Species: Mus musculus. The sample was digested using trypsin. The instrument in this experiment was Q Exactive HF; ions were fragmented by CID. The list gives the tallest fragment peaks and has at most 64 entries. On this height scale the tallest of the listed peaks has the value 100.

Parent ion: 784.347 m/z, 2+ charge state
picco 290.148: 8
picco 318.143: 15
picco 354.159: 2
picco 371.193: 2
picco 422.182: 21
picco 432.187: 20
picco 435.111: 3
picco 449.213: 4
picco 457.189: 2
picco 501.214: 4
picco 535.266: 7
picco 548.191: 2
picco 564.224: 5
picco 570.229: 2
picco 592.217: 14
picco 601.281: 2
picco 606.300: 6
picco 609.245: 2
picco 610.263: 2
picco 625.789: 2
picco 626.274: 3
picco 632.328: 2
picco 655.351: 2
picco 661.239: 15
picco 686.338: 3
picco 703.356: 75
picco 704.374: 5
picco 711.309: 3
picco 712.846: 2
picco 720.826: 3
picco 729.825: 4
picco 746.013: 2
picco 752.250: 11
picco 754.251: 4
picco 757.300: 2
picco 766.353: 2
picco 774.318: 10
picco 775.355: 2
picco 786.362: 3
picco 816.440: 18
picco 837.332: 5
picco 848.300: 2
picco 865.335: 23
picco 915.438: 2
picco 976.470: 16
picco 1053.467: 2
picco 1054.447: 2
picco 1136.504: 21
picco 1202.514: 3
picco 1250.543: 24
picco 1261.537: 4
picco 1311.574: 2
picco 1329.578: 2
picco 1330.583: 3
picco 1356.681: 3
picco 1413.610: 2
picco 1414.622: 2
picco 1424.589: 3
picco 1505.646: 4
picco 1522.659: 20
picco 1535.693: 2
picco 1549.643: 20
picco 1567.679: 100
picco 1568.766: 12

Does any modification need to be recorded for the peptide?
Affirmative: carbamidomethylation on the N-terminus, carbamidomethylation on C4, carbamidomethylation on C5 and carbamidomethylation on C11.

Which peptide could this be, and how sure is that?
- [Carbamidomethyl]-PYNC[Carbamidomethyl]C[Carbamidomethyl]LPALSC[Carbamidomethyl]R | 0.90

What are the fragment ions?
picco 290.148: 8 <a2>
picco 318.143: 15 <b2>
picco 354.159: 2 <unknown>
picco 371.193: 2 <unknown>
picco 422.182: 21 <y3>
picco 432.187: 20 <b3>
picco 435.111: 3 <internal NC[Carbamidomethyl]C[Carbamidomethyl]>
picco 449.213: 4 <unknown>
picco 457.189: 2 <unknown>
picco 501.214: 4 <unknown>
picco 535.266: 7 <y4>
picco 548.191: 2 <unknown>
picco 564.224: 5 <a4>
picco 570.229: 2 <unknown>
picco 592.217: 14 <b4>
picco 601.281: 2 <unknown>
picco 606.300: 6 <y5>
picco 609.245: 2 <unknown>
picco 610.263: 2 <unknown>
picco 625.789: 2 <unknown>
picco 626.274: 3 <unknown>
picco 632.328: 2 <unknown>
picco 655.351: 2 <unknown>
picco 661.239: 15 <unknown>
picco 686.338: 3 <unknown>
picco 703.356: 75 <y6>
picco 704.374: 5 <unknown>
picco 711.309: 3 <unknown>
picco 712.846: 2 <unknown>
picco 720.826: 3 <unknown>
picco 729.825: 4 <unknown>
picco 746.013: 2 <unknown>
picco 752.250: 11 <b5>
picco 754.251: 4 <unknown>
picco 757.300: 2 <unknown>
picco 766.353: 2 <unknown>
picco 774.318: 10 <unknown>
picco 775.355: 2 <unknown>
picco 786.362: 3 <unknown>
picco 816.440: 18 <y7>
picco 837.332: 5 <a6>
picco 848.300: 2 <b6-NH3>
picco 865.335: 23 <b6>
picco 915.438: 2 <unknown>
picco 976.470: 16 <y8>
picco 1053.467: 2 <unknown>
picco 1054.447: 2 <unknown>
picco 1136.504: 21 <y9>
picco 1202.514: 3 <unknown>
picco 1250.543: 24 <y10>
picco 1261.537: 4 <unknown>
picco 1311.574: 2 <unknown>
picco 1329.578: 2 <unknown>
picco 1330.583: 3 <unknown>
picco 1356.681: 3 <unknown>
picco 1413.610: 2 <y11>
picco 1414.622: 2 <y11 isotope>
picco 1424.589: 3 <unknown>
picco 1505.646: 4 <unknown>
picco 1522.659: 20 <unknown>
picco 1535.693: 2 <unknown>
picco 1549.643: 20 <unknown>
picco 1567.679: 100 <p>
picco 1568.766: 12 <unknown>

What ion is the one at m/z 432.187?
That peak, m/z 432.187, is b3: the first 3 residues (PYN), charge 1+.